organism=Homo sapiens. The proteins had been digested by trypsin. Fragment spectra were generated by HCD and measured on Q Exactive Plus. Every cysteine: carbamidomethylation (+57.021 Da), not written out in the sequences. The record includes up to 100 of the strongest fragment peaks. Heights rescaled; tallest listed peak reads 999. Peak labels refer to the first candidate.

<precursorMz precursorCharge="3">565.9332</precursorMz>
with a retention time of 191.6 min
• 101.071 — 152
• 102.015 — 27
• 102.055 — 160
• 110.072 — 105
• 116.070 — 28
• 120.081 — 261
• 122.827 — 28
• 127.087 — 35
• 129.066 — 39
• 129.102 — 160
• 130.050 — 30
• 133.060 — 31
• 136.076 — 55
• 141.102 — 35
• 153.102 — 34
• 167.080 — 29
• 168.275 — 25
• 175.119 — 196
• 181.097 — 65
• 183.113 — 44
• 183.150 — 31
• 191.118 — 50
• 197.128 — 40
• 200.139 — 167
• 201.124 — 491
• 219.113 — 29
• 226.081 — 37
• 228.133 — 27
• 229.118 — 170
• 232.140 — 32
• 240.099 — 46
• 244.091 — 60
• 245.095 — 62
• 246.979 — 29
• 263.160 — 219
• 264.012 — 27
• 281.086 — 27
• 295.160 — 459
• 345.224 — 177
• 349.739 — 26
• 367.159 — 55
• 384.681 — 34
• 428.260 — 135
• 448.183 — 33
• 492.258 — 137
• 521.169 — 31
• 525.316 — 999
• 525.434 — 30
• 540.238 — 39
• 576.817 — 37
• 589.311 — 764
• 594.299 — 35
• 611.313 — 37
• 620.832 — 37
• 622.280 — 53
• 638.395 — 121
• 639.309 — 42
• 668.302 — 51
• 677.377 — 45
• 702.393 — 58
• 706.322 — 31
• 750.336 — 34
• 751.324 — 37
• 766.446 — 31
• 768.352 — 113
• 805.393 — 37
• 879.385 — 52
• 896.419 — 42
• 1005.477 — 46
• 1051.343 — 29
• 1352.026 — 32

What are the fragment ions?
175.119 y1 +R | 232.140 y2 +G | 345.224 y3 +L | 492.258 y4 +M(ox) | 589.311 y5 +P | 295.160 y5++ | 702.393 y6 +L | 594.299 y10++ | 229.118 b2 +DL | 428.260 y4-CH4SO | 525.316 y5-CH4SO | 263.160 y5-CH4SO++ | 638.395 y6-CH4SO | 639.309 b6-H3PO4 | 768.352 b7-H3PO4 | 896.419 b8-H3PO4 | 201.124 a2 | 101.071 Imm-Q | 102.055 Imm-E

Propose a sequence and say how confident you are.
DLIS(ph)NNEQLPM(ox)LGR (almost certain)

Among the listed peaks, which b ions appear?
b2.

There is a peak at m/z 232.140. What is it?
The identity of the m/z 232.140 peak is y2: the last 2 residues (GR), charge 1+.

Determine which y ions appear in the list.
y1, y2, y3, y4, y5, y6 and y10.

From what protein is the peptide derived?
HLA class II histocompatibility antigen gamma chain (CD74, P04233), residues 22 to 35.